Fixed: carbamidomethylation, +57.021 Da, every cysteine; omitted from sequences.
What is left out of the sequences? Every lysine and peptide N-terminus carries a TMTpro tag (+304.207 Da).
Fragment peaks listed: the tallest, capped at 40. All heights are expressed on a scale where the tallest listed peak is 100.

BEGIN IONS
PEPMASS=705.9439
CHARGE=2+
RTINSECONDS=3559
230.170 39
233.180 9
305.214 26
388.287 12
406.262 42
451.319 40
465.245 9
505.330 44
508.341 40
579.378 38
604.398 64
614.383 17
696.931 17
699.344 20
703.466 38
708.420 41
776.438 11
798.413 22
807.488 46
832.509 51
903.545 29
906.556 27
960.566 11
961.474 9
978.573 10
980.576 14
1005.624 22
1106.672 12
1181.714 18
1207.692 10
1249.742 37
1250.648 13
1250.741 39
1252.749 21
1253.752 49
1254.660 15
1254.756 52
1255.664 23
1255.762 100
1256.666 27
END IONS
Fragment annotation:
305.214,cleaved tag
406.262,b1
451.319,y1
505.330,b2
508.341,y2
579.378,y3
604.398,b3
696.931,precursor-H2O++
703.466,b4
708.420,y4
807.488,y5
832.509,b5
903.545,b6
906.556,y6
960.566,b7
1005.624,y7
What it could be:
  TVVVEAGK (firm, 99%)
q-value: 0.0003 | Source protein: TOX high mobility group box family member 4 (TOX4, O94842) | Species: Homo sapiens | Observed mass: 1409.873 Da | Order not fixed by the main ion series: none

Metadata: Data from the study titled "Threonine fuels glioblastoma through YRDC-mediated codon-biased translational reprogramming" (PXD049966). The material is from Homo sapiens. Recorded for this sample: strain: GSC456; material: glioblastoma stem cells; health: glioblastoma; fraction: 04. Enzymatic digestion was performed using trypsin. The spectra come from Orbitrap Fusion Lumos, and fragmentation was by HCD.